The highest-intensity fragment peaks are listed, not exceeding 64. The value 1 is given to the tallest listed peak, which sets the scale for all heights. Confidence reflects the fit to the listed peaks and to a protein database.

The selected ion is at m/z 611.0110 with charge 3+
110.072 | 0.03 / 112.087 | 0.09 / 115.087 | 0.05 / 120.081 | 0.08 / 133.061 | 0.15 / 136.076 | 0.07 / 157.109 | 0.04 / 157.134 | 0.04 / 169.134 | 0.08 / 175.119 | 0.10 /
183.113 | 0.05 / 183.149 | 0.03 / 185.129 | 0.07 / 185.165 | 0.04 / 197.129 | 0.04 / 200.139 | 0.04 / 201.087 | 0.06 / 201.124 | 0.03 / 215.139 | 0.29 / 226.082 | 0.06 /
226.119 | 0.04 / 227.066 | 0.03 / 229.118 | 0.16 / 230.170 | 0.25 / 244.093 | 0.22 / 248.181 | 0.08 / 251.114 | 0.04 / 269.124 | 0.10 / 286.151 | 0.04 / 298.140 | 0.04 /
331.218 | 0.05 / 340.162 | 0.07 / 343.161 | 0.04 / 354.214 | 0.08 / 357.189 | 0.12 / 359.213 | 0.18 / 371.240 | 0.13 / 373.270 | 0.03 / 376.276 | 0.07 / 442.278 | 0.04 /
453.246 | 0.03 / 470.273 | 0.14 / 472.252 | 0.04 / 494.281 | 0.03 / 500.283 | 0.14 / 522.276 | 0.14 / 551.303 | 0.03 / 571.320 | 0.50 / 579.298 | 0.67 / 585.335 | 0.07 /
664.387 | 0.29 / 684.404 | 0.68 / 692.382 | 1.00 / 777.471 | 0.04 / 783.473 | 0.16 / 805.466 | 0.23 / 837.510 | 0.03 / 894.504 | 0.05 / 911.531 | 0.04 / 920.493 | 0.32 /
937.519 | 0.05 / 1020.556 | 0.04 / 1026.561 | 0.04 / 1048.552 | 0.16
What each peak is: 215.139 -> y2 +PV, 371.240 -> y3 +R, 500.283 -> y4 +E, 571.320 -> y5 +A, 684.404 -> y6 +I, 783.473 -> y7 +V, 911.531 -> y8 +Q, 1026.561 -> y9 +D, 359.213 -> b1 +[+229.1629]-E, 522.276 -> b2 +Y, 579.298 -> b3 +G, 692.382 -> b4 +L, 805.466 -> b5 +I, 920.493 -> b6 +D, 1048.552 -> b7 +Q, 197.129 -> y2-H2O, 354.214 -> y3-NH3, 894.504 -> y8-NH3, 331.218 -> a1, 494.281 -> a2, 551.303 -> a3, 664.387 -> a4, 777.471 -> a5, 1020.556 -> a7, 157.134 -> int. IA-CO, 185.129 -> int. IA, 201.087 -> int. AE, 201.124 -> int. ID-CO, 229.118 -> int. ID, 244.093 -> int. DQ, 286.151 -> int. ER, 343.161 -> int. DQV, 357.189 -> int. AER, 470.273 -> int. IAER, 112.087 -> imm(R-NH3), 136.076 -> imm(Y), 230.170 -> cleaved tag
Leading candidate: [+229.1629]-EYGLIDQVIAERPV (almost certain)
Elemental formula: C80[13C]4H136N19[15N]O25
Error: +1.2 ppm
Share of listed intensity explained: 82%
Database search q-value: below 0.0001
Source protein: ATP-dependent Clp protease proteolytic subunit 3 (clpP3, Q9L4P3)
Position in protein: 186-199
Taxon: Synechococcus elongatus
Residues whose order the peaks leave open: P13-V14

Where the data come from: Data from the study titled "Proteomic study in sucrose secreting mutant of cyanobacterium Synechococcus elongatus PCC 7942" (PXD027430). Sample from Synechococcus elongatus PCC 7942 = FACHB-805. The sample: strain: PCC 7942. Enzyme: trypsin. Instrument for these spectra: Q Exactive HF.